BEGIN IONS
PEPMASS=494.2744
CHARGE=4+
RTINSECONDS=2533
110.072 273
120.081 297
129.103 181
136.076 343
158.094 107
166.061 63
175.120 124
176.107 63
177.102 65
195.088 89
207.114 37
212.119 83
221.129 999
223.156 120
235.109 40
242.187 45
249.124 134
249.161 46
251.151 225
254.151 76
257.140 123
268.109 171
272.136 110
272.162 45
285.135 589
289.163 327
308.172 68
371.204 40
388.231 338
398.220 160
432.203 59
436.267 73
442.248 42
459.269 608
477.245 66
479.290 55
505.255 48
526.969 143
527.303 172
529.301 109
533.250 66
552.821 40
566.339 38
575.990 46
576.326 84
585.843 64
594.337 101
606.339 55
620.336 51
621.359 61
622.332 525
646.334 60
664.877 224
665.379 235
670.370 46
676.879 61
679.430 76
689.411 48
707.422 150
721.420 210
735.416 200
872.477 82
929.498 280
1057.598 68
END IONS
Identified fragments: 110.072 -> imm H, 120.081 -> imm F, 136.076 -> imm Y, 158.094 -> y1-NH3, 175.120 -> y1, 195.088 -> internal GH, 207.114 -> internal YA-CO, 221.129 -> a2, 223.156 -> internal HL-CO, 235.109 -> internal YA, 242.187 -> internal LK, 249.124 -> b2, 251.151 -> internal HL, 254.151 -> internal LSA-H2O, 257.140 -> internal FH-CO, 272.136 -> y3-NH3, 272.162 -> internal LSA, 285.135 -> internal FH, 289.163 -> y3, 308.172 -> internal GHL, 371.204 -> y4-NH3, 388.231 -> y4, 398.220 -> internal FHL, 432.203 -> internal FFH, 436.267 -> internal LKGH, 459.269 -> y5, 505.255 -> a4, 526.969 -> y15^3, 527.303 -> y15^3 isotope, 529.301 -> y10^2, 533.250 -> b4, 575.990 -> y16^3, 576.326 -> y16^3 isotope, 585.843 -> y11^2, 620.336 -> b11^2, 621.359 -> y12^2, 622.332 -> y6, 646.334 -> b5, 664.877 -> y13^2, 665.379 -> y13^2 isotope, 676.879 -> b12^2, 721.420 -> y14^2, 735.416 -> y7, 872.477 -> y8, 929.498 -> y9, 1057.598 -> y10
Sequence: TFFHLSALKGHLYAVGGR (0.99)
Precursor mass error: +2.5 ppm; Share of listed intensity explained: 86%; Protein match: Kelch-like protein 9 (KLHL9, Q9P2J3); Observed mass: 1973.068 Da; Residues whose order the peaks leave open: T1-F2

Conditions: The biological source of the sample is Homo sapiens. The digestion used trypsin. For these spectra the fragmentation method was HCD.